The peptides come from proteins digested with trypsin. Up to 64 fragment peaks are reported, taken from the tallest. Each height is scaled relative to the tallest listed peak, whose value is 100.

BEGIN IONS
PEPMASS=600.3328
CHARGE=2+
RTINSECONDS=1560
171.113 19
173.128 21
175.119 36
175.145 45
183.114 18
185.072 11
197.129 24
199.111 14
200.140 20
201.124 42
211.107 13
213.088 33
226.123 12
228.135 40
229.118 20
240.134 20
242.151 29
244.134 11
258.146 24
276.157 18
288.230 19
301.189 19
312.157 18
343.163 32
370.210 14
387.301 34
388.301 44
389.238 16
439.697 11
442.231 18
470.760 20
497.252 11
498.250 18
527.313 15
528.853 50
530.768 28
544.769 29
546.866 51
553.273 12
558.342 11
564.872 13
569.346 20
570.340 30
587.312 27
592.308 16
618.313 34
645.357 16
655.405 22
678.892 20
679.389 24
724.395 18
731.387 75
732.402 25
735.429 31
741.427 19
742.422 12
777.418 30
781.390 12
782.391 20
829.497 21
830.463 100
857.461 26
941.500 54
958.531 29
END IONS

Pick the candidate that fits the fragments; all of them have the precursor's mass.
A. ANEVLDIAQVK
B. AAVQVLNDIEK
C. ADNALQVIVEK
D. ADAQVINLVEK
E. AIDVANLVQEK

The answer is B, AAVQVLNDIEK.

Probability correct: 99%
Identified fragments: 242.151 = b3; 258.146 = y2-18; 276.157 = y2; 343.163 = int(LND); 370.210 = b4; 389.238 = y3; 442.231 = int(VLND); 470.760 = y8-18^2; 618.313 = y5; 731.387 = y6; 830.463 = y7; 941.500 = y8-17; 958.531 = y8